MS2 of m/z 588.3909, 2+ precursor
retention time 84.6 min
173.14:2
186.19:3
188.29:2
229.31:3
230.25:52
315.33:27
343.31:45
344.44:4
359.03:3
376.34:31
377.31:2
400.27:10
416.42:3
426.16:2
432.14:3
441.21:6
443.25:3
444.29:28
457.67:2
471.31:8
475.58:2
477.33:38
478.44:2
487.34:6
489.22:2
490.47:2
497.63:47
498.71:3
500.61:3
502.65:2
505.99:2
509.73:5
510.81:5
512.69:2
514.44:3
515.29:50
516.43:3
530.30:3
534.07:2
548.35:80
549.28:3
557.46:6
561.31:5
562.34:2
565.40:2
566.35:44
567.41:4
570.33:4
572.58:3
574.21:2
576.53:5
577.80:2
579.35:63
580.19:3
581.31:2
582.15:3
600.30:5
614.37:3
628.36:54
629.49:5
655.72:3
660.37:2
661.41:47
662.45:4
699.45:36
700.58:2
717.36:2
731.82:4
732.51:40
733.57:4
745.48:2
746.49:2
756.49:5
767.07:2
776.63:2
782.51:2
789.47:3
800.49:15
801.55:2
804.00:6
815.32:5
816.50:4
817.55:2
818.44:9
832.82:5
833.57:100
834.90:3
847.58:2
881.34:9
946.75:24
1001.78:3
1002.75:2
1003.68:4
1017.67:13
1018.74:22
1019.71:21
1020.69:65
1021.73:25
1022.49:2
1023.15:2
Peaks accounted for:
376.34 → y1 +K(tmt)
477.33 → y2 +T
548.35 → y3 +A
661.41 → y4 +I
732.51 → y5 +A
833.57 → y6 +T
343.31 → b1 +(tmt)-L
444.29 → b2 +T
515.29 → b3 +A
628.36 → b4 +I
699.45 → b5 +A
800.49 → b6 +T
530.30 → y3-H2O
782.51 → b6-H2O
315.33 → a1
487.34 → a3
579.35 → prec-H2O^2+
377.31 → y1 iso1
478.44 → y2 iso1
516.43 → b3 iso1
549.28 → y3 iso1
629.49 → b4 iso1
662.45 → y4 iso1
700.58 → b5 iso1
733.57 → y5 iso1
801.55 → b6 iso1
Candidate: (tmt)-LTAIATK(tmt) 0.99
PTMs: a TMT 6/10/11-plex tag on the N-terminus and a TMT 6/10/11-plex tag on K7
Elemental formula: C48[13C]8H100N10[15N]2O14
Share of listed intensity explained: 56%
Backbone bonds with an ion: 6 of 6
Source protein: DNA-directed RNA polymerase II subunit rpb3 (PAPYR_1158, A0ABQ8UV80)
Taxon: Paratrimastix pyriformis

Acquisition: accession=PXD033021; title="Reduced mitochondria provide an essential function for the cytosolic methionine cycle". The sample was prepared from Paratrimastix pyriformis. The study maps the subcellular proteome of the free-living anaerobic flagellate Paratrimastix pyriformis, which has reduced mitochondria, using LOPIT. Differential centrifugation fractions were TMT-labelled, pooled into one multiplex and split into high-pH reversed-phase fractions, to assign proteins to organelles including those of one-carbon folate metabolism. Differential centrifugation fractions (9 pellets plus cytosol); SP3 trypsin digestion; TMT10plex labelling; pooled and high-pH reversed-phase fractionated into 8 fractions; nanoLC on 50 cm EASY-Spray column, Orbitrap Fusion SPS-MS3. Sample details: material: cells; tmt channels: differential centrifugation subcellular fractions (LOPIT). Digestion was done with trypsin. Fragmentation was carried out by CID, with Orbitrap Fusion as the instrument. The fragment scans are low resolution (about ±0.5 m/z).